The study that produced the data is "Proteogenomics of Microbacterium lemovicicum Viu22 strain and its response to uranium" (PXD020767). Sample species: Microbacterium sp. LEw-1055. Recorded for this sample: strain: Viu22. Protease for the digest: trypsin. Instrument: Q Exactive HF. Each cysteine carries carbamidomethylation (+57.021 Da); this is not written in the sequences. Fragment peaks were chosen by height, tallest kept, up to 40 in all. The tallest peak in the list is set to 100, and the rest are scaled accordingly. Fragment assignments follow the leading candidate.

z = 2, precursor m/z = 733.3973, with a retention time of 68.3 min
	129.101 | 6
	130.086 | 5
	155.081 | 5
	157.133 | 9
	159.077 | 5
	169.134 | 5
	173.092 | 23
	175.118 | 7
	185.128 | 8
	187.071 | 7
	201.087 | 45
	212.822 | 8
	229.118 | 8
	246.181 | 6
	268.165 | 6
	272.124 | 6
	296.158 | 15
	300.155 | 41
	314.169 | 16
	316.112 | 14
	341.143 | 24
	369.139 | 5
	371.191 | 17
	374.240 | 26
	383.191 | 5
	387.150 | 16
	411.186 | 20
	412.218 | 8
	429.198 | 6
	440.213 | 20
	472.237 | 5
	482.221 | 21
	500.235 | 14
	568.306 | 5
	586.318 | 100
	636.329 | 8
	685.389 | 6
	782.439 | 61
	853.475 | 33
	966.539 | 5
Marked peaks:
246.181: y2
374.240: y4
586.318: y6
685.389: y7
782.439: y8
853.475: y9
201.087: b2
314.169: b3
429.198: b4
500.235: b5
129.101: y1-H2O
130.086: y1-NH3
472.237: y5-NH3
568.306: y6-H2O
296.158: b3-H2O
411.186: b4-H2O
482.221: b5-H2O
173.092: a2
157.133: AI-CO internal
159.077: DA-CO internal
185.128: AI internal
187.071: DA internal
229.118: ID internal
268.165: APV internal
300.155: AID internal
341.143: PDGA internal
371.191: AIDA internal
440.213: PDGAV internal
Putative peptide: EAIDALAPVPDGAVK (99%)
PTMs: none | Precursor error: -1.6 ppm | Intensity explained: 86% | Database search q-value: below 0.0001 | Observed mass: 1464.780 Da | Order not fixed by the main ion series: E1-A2, P10-D11, G12-A13, V14-K15